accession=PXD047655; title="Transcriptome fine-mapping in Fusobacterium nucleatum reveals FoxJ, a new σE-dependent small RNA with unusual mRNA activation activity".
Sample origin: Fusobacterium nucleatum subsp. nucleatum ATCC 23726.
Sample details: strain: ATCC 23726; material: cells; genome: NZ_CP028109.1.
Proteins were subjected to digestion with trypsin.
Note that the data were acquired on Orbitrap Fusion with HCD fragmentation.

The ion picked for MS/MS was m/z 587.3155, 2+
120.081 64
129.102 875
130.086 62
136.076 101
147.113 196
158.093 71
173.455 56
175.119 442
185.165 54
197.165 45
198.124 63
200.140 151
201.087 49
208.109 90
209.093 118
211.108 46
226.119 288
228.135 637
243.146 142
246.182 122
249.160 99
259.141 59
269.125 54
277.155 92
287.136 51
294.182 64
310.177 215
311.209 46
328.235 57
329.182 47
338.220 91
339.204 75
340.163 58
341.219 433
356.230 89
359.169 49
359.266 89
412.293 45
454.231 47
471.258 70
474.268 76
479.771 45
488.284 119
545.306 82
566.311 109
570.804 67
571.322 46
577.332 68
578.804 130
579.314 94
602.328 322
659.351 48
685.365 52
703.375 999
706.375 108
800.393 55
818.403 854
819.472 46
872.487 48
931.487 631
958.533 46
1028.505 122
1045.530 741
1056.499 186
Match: KNIDTGAGLER
How sure: almost certain
Modified residues: none
Chemical formula: C48H84N16O18
Theoretical neutral mass: 1172.6149 Da
Precursor error: +1.3 ppm
Matched intensity: 59%
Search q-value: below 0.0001
Source protein: Alanine--tRNA ligase (alaS, Q8RFJ8)
Organism: Fusobacterium nucleatum
Observed mass: 1172.616 Da
Order taken from the database: G8-E10
Marked peaks: 158.093 is y1-NH3, 175.119 is y1, 200.140 is internal NI-CO, 226.119 is b2-NH3, 228.135 is internal NI, 243.146 is b2, 287.136 is y2-NH3, 328.235 is a3, 338.220 is b3-H2O, 339.204 is b3-NH3, 356.230 is b3, 454.231 is b4-NH3, 471.258 is b4, 474.268 is y4, 545.306 is y5, 578.804 is precursor-NH3^2+, 602.328 is y6, 685.365 is y7-H2O, 703.375 is y7, 800.393 is y8-H2O, 818.403 is y8, 931.487 is y9, 1028.505 is y10-NH3, 1045.530 is y10